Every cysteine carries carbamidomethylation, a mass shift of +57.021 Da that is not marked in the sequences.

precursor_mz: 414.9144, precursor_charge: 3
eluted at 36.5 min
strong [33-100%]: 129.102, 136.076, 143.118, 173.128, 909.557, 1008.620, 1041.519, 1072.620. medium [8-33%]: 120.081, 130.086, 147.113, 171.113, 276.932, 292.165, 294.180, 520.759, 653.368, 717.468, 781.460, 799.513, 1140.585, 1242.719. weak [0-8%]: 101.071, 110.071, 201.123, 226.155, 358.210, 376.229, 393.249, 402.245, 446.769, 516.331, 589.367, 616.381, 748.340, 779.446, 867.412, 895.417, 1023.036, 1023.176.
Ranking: {"GLYKKM(ox)IVFK": "99%"}
PTMs: oxidation on M6; Calculated monoisotopic mass: 1241.7206 Da; Precursor mass error: +0.6 ppm; Matched intensity: 75%; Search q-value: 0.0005; Protein's organism: Homo sapiens; Neutral mass: 1241.721 Da; Order not shown by the fragments: G1-L2, M6-I7
Interpreted peaks: {"immonium F": 120.08, "y1-H2O+": 129.10, "y1-NH3+": 130.09, "immonium Y": 136.08, "a2+": 143.12, "y1+": 147.11, "b2+": 171.11, "YK internal": 292.17, "y2+": 294.18, "y8+++": 358.21, "y3+": 393.25, "y7-NH3++": 446.77, "y5-CH4SO+": 589.37, "y5+": 653.37, "y6-CH4SO+": 717.47, "y6+": 781.46, "y7+": 909.56, "y8-CH4SO+": 1008.62, "y8+": 1072.62, "prec+": 1242.72}

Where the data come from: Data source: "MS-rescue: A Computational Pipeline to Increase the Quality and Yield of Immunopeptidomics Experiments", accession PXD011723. Biological source: Homo sapiens. No protease digestion was performed before the peptides were measured. The measurements were made on Orbitrap Fusion Lumos.